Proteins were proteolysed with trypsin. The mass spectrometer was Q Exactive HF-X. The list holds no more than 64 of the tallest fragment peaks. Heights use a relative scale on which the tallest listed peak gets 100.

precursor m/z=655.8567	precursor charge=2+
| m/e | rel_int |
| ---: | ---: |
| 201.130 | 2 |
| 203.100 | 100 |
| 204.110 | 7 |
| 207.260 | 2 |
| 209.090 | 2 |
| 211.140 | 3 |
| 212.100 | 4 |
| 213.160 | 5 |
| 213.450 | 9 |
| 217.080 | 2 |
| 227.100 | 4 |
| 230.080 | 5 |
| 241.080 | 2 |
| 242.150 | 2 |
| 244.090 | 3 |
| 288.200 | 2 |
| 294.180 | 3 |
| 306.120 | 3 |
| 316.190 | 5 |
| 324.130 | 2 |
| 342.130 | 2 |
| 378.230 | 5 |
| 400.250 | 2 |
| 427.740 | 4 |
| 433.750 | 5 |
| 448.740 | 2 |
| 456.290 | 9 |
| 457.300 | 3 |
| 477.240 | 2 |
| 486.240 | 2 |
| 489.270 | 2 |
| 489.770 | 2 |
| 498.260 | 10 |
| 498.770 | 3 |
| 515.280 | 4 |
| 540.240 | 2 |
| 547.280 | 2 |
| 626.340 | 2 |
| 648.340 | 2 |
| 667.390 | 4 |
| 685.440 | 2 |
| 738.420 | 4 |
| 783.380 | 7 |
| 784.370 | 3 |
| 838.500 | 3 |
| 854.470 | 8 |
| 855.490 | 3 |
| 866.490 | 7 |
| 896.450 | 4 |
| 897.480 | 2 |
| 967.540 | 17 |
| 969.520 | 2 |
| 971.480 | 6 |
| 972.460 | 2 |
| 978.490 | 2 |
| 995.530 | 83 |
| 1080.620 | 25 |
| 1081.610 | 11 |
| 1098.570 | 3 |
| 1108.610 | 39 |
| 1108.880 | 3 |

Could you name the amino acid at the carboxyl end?
Serine [S].

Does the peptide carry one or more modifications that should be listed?
Negative.

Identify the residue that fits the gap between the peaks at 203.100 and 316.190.
Gap: 113.090 | Match: leucine or isoleucine (L/I) | Residue mass: 113.084

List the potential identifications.
VLSRPNAQELPS
Estimated confidence: 99%

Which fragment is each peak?
203.100 [y2] | 316.190 [y3] | 1098.570 [y10] | 213.160 [b2] | 456.290 [b4] | 667.390 [b6] | 738.420 [b7] | 866.490 [b8] | 433.750 [b8^2+] | 995.530 [b9] | 498.260 [b9^2+] | 1108.610 [b10] | 978.490 [b9-17] | 489.270 [b9-18^2+] | 967.540 [a9] | 1080.620 [a10] | 540.240 [int PNAQE] | 489.770 [b9-18^2+ iso1]

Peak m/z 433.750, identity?
It is b8^2+ at m/z 433.750: the first 8 residues (VLSRPNAQ), charge 2+.